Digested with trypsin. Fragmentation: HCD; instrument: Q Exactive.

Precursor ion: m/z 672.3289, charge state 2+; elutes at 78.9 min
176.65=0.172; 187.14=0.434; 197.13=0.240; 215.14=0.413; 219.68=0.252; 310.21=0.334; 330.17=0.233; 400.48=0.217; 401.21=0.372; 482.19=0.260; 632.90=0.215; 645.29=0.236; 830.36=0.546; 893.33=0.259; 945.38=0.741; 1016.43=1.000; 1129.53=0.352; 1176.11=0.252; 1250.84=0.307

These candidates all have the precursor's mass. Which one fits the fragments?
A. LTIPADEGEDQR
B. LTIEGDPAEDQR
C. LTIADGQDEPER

It's C: LTIADGQDEPER.

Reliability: secure
Interpreted peaks: 187.14: a2; 197.13: b2-H2O; 215.14: b2; 310.21: b3-H2O; 401.21: y3; 645.29: y5; 830.36: y7; 945.38: y8; 1016.43: y9; 1129.53: y10